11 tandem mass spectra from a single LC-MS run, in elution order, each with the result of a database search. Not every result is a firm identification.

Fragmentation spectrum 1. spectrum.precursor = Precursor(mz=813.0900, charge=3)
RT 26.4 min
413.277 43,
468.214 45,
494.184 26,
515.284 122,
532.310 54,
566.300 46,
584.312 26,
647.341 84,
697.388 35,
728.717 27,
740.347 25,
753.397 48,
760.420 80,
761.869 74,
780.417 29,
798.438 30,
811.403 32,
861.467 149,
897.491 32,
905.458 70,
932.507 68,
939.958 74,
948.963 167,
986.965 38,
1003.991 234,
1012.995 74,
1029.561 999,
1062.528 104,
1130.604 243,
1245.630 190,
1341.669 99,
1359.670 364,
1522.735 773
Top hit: VTIVQSSTVYNDTPATIDK[Carbamidomethyl]AEK [about even]; else VTIVQSSTVYNDTPATIDKAE[Carbamidomethyl]K [less likely]
Too few site-determining ions to place the modification firmly.
What each peak is (best match): b4 413.277, y9++ 515.284, y4 532.310, y5 647.341, b7-H2O 697.388, y6 760.420, y13++ 761.869, b8-H2O 798.438, y14++ 811.403, y7 861.467, y16++ 905.458, y8 932.507, y17-H2O++ 939.958, y17++ 948.963, y18-H2O++ 1003.991, y18++ 1012.995, y9 1029.561, y19++ 1062.528, y10 1130.604, y11 1245.630, y12-H2O 1341.669, y12 1359.670, y13 1522.735

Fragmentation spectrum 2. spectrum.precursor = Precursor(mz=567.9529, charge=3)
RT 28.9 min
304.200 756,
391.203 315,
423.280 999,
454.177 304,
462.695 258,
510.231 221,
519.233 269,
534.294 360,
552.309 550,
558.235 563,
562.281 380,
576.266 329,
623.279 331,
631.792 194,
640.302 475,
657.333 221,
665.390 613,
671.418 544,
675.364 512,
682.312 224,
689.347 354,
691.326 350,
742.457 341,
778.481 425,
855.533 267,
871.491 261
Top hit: KSANQQNEILEYLK plus an aluminium ion in place of three protons (+23.958 Da), site not determined [about even]
What each peak is: b8-NH3++ 454.177, b8++ 462.695, b9-H2O++ 510.231, b9++ 519.233, y4-H2O 534.294, y4 552.309, parent-NH3+++ 562.281, b11-NH3++ 631.792, b11++ 640.302, b6 657.333, y5 665.390, y6 778.481

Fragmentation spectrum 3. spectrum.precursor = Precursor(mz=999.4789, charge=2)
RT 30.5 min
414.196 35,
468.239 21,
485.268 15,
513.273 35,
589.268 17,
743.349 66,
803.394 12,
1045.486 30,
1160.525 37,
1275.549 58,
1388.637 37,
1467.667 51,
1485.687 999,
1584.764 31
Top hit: ADLNVPLDDNQTITD[Dehydrated]DTR [less likely]; else ADLNVPLDDNQTITDD[Dehydrated]TR [less likely]; else ADLNVPLDDNQTITDDT[Dehydrated]R [less likely]; else ADLNVPLDDNQTIT[Dehydrated]DDTR [less likely]
Too few site-determining ions to place the modification firmly.
What each peak is (best match): b4 414.196, b5 513.273, y5 589.268, y13++ 743.349, y7 803.394, y9 1045.486, y10 1160.525, y11 1275.549, y12 1388.637, y13-H2O 1467.667, y13 1485.687, y14 1584.764

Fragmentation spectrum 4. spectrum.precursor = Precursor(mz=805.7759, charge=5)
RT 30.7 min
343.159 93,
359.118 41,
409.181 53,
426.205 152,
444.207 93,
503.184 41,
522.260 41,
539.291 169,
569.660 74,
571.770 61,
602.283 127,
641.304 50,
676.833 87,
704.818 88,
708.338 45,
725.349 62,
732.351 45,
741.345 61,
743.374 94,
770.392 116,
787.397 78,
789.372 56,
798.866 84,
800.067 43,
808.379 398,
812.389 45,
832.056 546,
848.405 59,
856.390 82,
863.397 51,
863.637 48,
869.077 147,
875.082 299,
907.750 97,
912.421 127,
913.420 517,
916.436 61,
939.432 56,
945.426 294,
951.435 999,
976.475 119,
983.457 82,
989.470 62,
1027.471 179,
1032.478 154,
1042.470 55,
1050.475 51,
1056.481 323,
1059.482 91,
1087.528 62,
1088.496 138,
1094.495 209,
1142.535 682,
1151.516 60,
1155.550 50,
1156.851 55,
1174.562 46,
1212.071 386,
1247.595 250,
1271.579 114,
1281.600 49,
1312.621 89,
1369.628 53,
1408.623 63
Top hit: DNLTLWNSDINDEAGGDEIKEASKHEPEEGKPAETGQ picked at isotope +1 [highly likely]
Calculated monoisotopic mass: 4022.8254 Da
What each peak is: b3 343.159, internal NDE 359.118, b4-H2O 426.205, b4 444.207, b5-H2O 539.291, y11++ 571.770, y6 602.283, y13++ 704.818, b6 743.374, y8 787.397, y22+++ 789.372, y23+++ 808.379, y15++ 812.389, y24+++ 832.056, y25+++ 875.082, y17++ 912.421, y26+++ 913.420, y9 916.436, y27+++ 951.435, y18++ 976.475, y29+++ 1027.471, y30+++ 1056.481, b9 1059.482, y31+++ 1094.495, y11 1142.535, b10-NH3 1155.550, y22-H2O++ 1174.562, y23++ 1212.071, y24++ 1247.595, y12 1271.579, y26++ 1369.628, y13 1408.623

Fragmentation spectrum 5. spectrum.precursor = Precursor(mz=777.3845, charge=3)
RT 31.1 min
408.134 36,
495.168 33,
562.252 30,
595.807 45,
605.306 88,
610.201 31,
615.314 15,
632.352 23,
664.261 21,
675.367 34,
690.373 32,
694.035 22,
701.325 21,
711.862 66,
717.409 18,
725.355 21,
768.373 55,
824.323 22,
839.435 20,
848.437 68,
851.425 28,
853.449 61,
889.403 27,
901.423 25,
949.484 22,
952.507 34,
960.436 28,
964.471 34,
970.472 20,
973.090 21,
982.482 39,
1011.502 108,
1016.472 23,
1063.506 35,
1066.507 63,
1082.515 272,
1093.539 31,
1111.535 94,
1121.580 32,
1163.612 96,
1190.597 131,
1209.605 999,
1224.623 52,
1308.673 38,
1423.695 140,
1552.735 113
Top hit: VVTIDSYEDVPTYSEES[Formyl]LKK [less likely]; else VVTIDSYEDVPTYS[Formyl]EESLKK [less likely]
Too few site-determining ions to place the modification firmly.
What each peak is (best match): y10++ 605.306, y7 848.437, y8 1011.502, y18++ 1066.507, y10 1209.605, y11 1308.673, y12 1423.695, y13 1552.735

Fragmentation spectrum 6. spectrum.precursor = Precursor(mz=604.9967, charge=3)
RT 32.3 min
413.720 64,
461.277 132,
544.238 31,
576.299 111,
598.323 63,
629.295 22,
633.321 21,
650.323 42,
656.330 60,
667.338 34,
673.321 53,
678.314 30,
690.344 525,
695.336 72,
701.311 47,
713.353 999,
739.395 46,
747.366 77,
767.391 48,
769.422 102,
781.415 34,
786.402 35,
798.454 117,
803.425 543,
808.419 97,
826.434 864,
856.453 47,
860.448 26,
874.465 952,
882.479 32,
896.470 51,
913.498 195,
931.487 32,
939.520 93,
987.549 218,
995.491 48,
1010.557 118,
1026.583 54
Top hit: [Carbamidomethyl]-KDSPLDIIAINDTGGVK [less likely]; else K[Carbamidomethyl]DSPLDIIAINDTGGVK [less likely]; else KD[Carbamidomethyl]SPLDIIAINDTGGVK [less likely]
Too few site-determining ions to place the modification firmly.
What each peak is (best match): b7++ 413.720, y5 461.277, y6 576.299, b5 598.323, y7-NH3 673.321, y7 690.344, b6-H2O 695.336, b6 713.353, y8-NH3 786.402, y8 803.425, b7-H2O 808.419, b7 826.434, y9-H2O 856.453, y9 874.465, b8 939.520, y10 987.549, b9 1010.557

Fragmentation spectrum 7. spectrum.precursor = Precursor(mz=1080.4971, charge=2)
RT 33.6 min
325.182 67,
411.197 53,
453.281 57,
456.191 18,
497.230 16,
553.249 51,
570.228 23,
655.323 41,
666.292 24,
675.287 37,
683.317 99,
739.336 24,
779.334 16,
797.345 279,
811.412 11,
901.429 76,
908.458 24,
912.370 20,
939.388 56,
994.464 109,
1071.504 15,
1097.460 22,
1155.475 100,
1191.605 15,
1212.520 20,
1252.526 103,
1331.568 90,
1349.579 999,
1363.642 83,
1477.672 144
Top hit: GDWPNIKPPGWDPSSDTGPH [almost certain]
Calculated monoisotopic mass: 2158.9708 Da
Error: +4.1 ppm
What each peak is: y4 411.197, internal PNIK 453.281, b4 456.191, b5 570.228, a6 655.323, b6-NH3 666.292, y13++ 675.287, b6 683.317, y14++ 739.336, y8-H2O 779.334, y8 797.345, b7 811.412, y17++ 901.429, b8 908.458, y9 912.370, y18++ 994.464, parent-H2O++ 1071.504, y11 1155.475, y12 1252.526, y13-H2O 1331.568, y13 1349.579, b12 1363.642, y14 1477.672

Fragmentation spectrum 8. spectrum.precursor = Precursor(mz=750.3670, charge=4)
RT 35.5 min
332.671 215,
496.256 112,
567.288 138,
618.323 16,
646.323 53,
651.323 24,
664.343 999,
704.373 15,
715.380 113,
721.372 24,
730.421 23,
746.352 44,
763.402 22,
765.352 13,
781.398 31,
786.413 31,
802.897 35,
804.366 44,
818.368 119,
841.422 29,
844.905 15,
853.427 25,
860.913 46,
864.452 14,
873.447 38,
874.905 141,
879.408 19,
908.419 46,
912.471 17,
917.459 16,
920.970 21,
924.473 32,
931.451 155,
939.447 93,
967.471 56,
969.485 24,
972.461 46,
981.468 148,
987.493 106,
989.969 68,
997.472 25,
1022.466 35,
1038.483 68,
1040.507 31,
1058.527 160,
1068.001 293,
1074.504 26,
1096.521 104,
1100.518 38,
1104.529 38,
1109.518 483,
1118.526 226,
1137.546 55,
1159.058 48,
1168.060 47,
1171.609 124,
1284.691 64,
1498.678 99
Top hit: AADPYKFDGGNSAGFHLLTGDTVPASFSR [highly likely]
Calculated monoisotopic mass: 2997.4257 Da
Error: +4.4 ppm
What each peak is: y6++ 332.671, y4 496.256, y5 567.288, a6 618.323, b6 646.323, y6 664.343, y7 763.402, b16++ 818.368, y8 864.452, b17++ 874.905, b8 908.419, b18++ 931.451, b10 1022.466, b21++ 1068.001, b22-H2O++ 1109.518, b22++ 1118.526, y11 1137.546, b23-H2O++ 1159.058, b23++ 1168.060, b15 1498.678

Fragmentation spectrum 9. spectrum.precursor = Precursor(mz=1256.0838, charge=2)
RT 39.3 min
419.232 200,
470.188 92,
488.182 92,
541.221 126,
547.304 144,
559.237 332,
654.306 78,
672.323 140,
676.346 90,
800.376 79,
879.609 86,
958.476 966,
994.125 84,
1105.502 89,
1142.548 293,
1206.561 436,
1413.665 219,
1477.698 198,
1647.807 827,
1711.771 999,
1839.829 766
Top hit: SAAEEALQSFS[Formyl]GVTM[Oxidation]PNAEQPFR [less likely]
What each peak is: y3 419.232, b5-H2O 470.188, b6-H2O 541.221, y4 547.304, b6 559.237, b7-H2O 654.306, b7 672.323, y5 676.346, b8 800.376, y8 958.476, y9 1105.502, y10 1206.561, y13 1477.698, y15 1711.771, y16 1839.829

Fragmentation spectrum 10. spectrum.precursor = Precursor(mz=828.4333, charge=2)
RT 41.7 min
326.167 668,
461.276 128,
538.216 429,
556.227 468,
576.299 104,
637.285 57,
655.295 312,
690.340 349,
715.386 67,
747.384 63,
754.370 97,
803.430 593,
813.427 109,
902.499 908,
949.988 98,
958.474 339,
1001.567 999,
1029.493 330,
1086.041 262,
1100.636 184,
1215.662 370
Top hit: DS[Formyl]PLDVVVINDTGGVK [about even]; else [Formyl]-DSPLDVVVINDTGGVK [less likely]
Too few site-determining ions to place the modification firmly.
What each peak is (best match): y5 461.276, b5-H2O 538.216, b5 556.227, y6 576.299, b6-H2O 637.285, b6 655.295, y7 690.340, b7 754.370, y8 803.430, y9 902.499, y10 1001.567, y11 1100.636, y12 1215.662

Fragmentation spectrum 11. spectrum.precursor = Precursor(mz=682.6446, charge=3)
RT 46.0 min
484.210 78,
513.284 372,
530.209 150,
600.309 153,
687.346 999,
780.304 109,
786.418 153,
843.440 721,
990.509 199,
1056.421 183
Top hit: N[Deamidated]ADDIYSEFFGVSSPSGPR [highly likely]
Calculated monoisotopic mass: 2044.9014 Da
Error: +5.2 ppm
What each peak is: y5 513.284, b5 530.209, y6 600.309, y7 687.346, b7 780.304, y8 786.418, y9 843.440, y10 990.509, b9 1056.421

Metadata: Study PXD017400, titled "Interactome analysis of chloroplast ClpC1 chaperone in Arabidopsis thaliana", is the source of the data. Sample organism: Arabidopsis thaliana. In vivo substrate trapping of the chloroplast chaperone CLPC1 in Arabidopsis thaliana. Rosette leaf extracts from plants expressing STREPII-tagged CLPC1 wild type or a Walker B trap mutant were affinity purified and analysed by gel-slice LC-MS/MS to find enriched interactors. Experimental condition: material: rosette leaf, StrepTactin affinity eluate. Digested with trypsin. Measurements were performed with Q Exactive as the instrument.